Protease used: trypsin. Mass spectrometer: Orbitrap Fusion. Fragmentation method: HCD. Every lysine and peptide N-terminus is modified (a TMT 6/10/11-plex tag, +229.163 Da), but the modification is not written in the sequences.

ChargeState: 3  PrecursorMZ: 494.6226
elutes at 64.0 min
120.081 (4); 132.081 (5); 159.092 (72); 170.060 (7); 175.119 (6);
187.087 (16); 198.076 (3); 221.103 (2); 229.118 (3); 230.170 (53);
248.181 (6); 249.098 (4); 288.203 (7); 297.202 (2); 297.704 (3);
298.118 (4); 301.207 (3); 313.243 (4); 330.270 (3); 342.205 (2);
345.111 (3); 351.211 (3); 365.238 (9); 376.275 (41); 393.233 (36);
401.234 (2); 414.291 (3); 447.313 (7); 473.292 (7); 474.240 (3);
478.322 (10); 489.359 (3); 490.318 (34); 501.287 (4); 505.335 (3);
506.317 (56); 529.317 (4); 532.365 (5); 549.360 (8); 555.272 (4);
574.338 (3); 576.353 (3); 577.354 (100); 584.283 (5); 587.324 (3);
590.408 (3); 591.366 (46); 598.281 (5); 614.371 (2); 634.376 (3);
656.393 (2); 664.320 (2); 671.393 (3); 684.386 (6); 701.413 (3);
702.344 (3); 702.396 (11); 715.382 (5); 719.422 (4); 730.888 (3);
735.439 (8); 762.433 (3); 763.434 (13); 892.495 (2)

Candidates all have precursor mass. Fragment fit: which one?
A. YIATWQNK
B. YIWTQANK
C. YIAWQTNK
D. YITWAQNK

Chosen: C (YIAWQTNK).

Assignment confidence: 0.99
Fragment matches: 376.275 = y_1, 490.318 = y_2, 591.366 = y_3, 719.422 = y_4, 393.233 = b_1, 506.317 = b_2, 577.354 = b_3, 763.434 = b_4, 473.292 = y_2-17, 574.338 = y_3-17, 701.413 = y_4-18, 702.396 = y_4-17, 351.211 = y_4-18(2+), 365.238 = a_1, 478.322 = a_2, 549.360 = a_3, 735.439 = a_4, 159.092 = imm W, 230.170 = tag ion